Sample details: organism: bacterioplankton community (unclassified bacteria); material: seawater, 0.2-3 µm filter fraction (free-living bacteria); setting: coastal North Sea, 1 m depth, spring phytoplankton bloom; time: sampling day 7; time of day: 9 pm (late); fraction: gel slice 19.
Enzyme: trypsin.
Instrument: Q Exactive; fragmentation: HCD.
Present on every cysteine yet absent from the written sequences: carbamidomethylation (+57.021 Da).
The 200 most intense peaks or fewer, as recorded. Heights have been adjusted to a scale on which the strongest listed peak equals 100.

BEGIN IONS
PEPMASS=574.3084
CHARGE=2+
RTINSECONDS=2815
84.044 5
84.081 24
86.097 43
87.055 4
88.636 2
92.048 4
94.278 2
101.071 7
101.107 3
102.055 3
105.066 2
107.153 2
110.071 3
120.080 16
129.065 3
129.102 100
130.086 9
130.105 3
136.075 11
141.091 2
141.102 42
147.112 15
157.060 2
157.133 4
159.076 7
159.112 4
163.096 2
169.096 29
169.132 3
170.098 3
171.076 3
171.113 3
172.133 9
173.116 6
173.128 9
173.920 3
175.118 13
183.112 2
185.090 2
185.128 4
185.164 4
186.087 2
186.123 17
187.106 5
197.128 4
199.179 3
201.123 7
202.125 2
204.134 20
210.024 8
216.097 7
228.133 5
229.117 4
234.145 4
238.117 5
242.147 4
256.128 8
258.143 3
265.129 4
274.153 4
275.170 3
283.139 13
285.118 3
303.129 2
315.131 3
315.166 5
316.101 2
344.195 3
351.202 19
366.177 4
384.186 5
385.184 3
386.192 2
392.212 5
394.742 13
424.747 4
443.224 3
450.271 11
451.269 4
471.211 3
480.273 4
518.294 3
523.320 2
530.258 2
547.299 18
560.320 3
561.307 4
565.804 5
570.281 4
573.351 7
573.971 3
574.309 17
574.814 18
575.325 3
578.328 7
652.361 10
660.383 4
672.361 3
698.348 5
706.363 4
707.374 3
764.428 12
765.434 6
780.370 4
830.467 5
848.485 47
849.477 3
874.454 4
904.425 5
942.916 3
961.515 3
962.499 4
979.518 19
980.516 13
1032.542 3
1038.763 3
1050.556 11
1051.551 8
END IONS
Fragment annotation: 129.102: y1-H2O+, 141.102: a2+, 169.096: b2+, 84.081: immonium K-NH3, 204.134: y2+, 351.202: y3+, 979.518: y9+, 574.814: parent++ M+1, 574.309: parent++, 186.123: y2-H2O+, 120.080: immonium F, 147.112: y1+, 980.516: y9+ M+1, 764.428: y7+, 450.271: y4+, 1050.556: y10+, 130.086: y1-NH3+, 1051.551: y10+ M+1, 256.128: b3+, 101.071: immonium Q, 578.328: y5+, 765.434: y7+ M+1, 228.133: a3+, 315.166: int(QSV), 187.106: y2-NH3+, 384.186: b4+, 238.117: b3-H2O+, 84.044: immonium Q-NH3, 698.348: b7+, 366.177: b4-H2O+, 570.281: b6+, 962.499: y9-NH3+, 561.307: y5-NH3+, 961.515: y9-H2O+, 443.224: int(QSVQ), 170.098: b2+ M+1, 130.105: y1-H2O+ M+1, 1032.542: y10-H2O+, 285.118: int(SQS-H2O), 101.107: immonium K, 303.129: int(SQS)
Leading candidate: PASQSVQVFGK
Confidence: 0.99
Other contenders: -
Calculated mass: 1146.6033 Da
Share of listed intensity explained: 54%
Bonds covered: 9 of 10
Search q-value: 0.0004
Neutral mass: 1146.602 Da